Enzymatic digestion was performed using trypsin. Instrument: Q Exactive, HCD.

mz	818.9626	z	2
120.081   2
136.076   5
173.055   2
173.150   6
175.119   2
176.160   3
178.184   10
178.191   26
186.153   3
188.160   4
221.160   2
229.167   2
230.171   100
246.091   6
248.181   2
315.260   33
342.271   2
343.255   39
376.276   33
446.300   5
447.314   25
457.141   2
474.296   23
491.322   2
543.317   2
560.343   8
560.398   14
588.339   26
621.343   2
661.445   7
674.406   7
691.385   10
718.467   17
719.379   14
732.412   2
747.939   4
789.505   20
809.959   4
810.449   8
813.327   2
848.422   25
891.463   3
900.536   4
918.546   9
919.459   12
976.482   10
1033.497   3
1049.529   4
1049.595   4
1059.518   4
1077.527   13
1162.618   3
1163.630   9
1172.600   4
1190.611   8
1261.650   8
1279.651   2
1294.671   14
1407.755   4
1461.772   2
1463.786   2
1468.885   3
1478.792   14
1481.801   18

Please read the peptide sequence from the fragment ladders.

Converting the precursor at m/z 818.9626 (2+) to neutral mass gives 1635.911 Da.

From the C-terminus, the y series, with water plus one proton (19.018) as its origin:
y1 376.276: +357.258 = K(+229.16)
y2 447.314: +71.038 = A
y3 560.398: +113.084 = L/I
y4 661.445: +101.047 = T
y5 718.467: +57.022 = G
y6 789.505: +71.038 = A
y7 918.546: +129.041 = E
y8 1049.595: +131.049 = M
y9 1163.630: +114.035 = N
y10 1294.671: +131.041 = M
Gap from the last y ion to MH+: 342.25 = L/I with the terminal +229.16

b series, read from the N-terminus, beginning at a proton (1.007):
b1 343.255: +342.248 = L/I with the terminal +229.16
b2 474.296: +131.041 = M
b3 588.339: +114.043 = N
b4 719.379: +131.040 = M
b5 848.422: +129.043 = E
b6 919.459: +71.037 = A
b7 976.482: +57.023 = G
b8 1077.527: +101.045 = T
b9 1190.611: +113.084 = L/I
b10 1261.650: +71.039 = A
Delta mass, final b ion to full peptide (MH+ minus water): 357.26 = K(+229.16)

matched_peptide = [TMT6plex]-IMNMEAGTLAK[TMT6plex]; calculated_mass = 1635.909 Da. Telling L from I takes more than these masses.

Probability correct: 0.99
Interpreted peaks:
- intact tag, 230.171
- MN internal, 246.091
- a1, 315.260
- b1, 343.255
- y1, 376.276
- a2, 446.300
- y2, 447.314
- b2, 474.296
- a3, 560.343
- y3, 560.398
- b3, 588.339
- y4, 661.445
- a4, 691.385
- y5, 718.467
- b4, 719.379
- y6, 789.505
- precursor-H2O++, 809.959
- precursor-NH3++, 810.449
- b5, 848.422
- a6, 891.463
- y7-H2O, 900.536
- y7, 918.546
- b6, 919.459
- b7, 976.482
- a8, 1049.529
- y8, 1049.595
- b8-H2O, 1059.518
- b8, 1077.527
- a9, 1162.618
- y9, 1163.630
- b9-H2O, 1172.600
- b9, 1190.611
- b10, 1261.650
- y10, 1294.671